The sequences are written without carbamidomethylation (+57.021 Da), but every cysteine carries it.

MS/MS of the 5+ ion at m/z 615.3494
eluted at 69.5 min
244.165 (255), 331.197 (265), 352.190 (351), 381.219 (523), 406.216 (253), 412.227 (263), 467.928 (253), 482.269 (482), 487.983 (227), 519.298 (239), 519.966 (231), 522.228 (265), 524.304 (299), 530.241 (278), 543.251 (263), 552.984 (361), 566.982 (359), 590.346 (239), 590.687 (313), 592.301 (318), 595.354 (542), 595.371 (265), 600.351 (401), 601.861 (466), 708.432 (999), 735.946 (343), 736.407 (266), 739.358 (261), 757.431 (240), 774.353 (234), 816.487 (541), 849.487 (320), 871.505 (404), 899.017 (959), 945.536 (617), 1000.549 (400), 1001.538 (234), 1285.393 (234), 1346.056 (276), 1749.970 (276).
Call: VQIHDTRPVKPELALVYIEYLLTHPK (0.90)
Modifications: none | Elemental formula: C144H230N36O38 | Calculated mass: 3071.7172 Da | Share of listed intensity explained: 40% | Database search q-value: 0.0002 | Taxon: Homo sapiens | Stretches of unproven order: V1-L13, A14-L15, Y17-I18, P25-K26
Annotated peaks: 244.17 y2, 381.22 y3, 482.27 y4, 595.35 y5, 708.43 y6, 871.51 y7, 1000.55 y8, 757.43 b13 2+, 849.49 b15 2+, 899.02 b16 2+, 736.41 y12-NH3 2+, 524.30 internal PELAL

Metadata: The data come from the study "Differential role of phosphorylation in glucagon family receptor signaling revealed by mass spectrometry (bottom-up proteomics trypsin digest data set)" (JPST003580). Organism(s): Homo sapiens. The digest was prepared with trypsin.